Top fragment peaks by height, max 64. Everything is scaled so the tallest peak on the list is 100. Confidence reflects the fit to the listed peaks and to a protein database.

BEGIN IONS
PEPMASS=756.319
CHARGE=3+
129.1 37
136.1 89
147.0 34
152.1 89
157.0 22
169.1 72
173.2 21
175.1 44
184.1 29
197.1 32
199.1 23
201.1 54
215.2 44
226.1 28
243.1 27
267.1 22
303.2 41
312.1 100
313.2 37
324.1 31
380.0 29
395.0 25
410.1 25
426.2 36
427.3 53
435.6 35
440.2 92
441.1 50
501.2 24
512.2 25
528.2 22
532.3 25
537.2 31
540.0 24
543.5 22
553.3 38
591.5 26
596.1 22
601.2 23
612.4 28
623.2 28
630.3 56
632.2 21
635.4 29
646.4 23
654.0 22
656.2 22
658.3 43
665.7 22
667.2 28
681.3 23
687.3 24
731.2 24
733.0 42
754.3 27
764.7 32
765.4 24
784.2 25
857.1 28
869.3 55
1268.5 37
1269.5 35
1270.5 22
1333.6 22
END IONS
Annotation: 175.1 = y1 +R; 303.2 = y2 +Q; 152.1 = y2^2; 440.2 = y3 +H; 553.3 = y4 +I; 754.3 = y6 +SN; 869.3 = y7 +D; 764.7 = y13^2; 410.1 = b3 +NS[+79.9663]Q; 157.0 = y1-H2O; 184.1 = b2-H3PO4; 312.1 = b3-H3PO4; 667.2 = y5 or y11^2
Peptide: NS[+79.9663]QDITPVDNSM[+15.9949]DSNIHQR (60%); else NSQDIT[+79.9663]PVDNSM[+15.9949]DSNIHQR (20%); else NSQDITPVDNS[+79.9663]M[+15.9949]DSNIHQR (15%)
Protein match: Neogenin (Neo1, P97798) | Position in protein: 1224-1242 | Species: Mus musculus | Measured neutral mass: 2265.935 Da

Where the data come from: The sample is from Mus musculus. Conditions of this sample: material: endothelial cells; extract: phosphopeptide enrichment, TiO2. Measured on Orbitrap Fusion Lumos. Fragment masses are of low resolution, good to about 0.5 m/z.